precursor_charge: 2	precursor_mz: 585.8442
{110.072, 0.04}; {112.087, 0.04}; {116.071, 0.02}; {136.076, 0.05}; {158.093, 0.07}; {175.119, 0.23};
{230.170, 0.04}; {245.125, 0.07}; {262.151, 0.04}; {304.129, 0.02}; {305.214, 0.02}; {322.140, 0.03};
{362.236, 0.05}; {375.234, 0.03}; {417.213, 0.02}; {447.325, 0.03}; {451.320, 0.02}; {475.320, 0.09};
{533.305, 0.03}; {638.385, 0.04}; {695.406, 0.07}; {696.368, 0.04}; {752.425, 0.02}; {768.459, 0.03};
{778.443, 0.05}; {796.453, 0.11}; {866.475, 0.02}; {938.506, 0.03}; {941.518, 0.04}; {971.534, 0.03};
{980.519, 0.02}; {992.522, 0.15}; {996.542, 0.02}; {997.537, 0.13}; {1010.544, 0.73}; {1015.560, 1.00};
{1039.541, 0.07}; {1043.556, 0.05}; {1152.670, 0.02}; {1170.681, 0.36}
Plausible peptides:
1. [TMTpro]-GIYGTISR (confidence 0.99)
Modified residues: a TMTpro tag on the N-terminus
Intensity explained: 37%
Bond coverage: 7 of 7
Protein: Complement C5 (C5, P01031)
Location: 948-955
Neutral mass: 1169.674 Da
Assignments:
imm R-NH3: 112.087
imm Y: 136.076
y1-NH3: 158.093
y1: 175.119
y2-NH3: 245.125
y2: 262.151
YGT-H2O internal: 304.129
intact tag: 305.214
YGT internal: 322.140
b1: 362.236
y3: 375.234
a2: 447.325
b2: 475.320
y5: 533.305
b3: 638.385
b4: 695.406
y6: 696.368
a5: 768.459
b5-H2O: 778.443
b5: 796.453
precursor: 1170.681

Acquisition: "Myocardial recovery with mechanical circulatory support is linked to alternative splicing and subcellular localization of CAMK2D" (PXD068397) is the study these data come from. Material from Homo sapiens was analysed. enzyme=trypsin. The instrument was Q Exactive HF-X. Processing: isotope clusters collapsed and converted to charge 1; other peaks left as measured.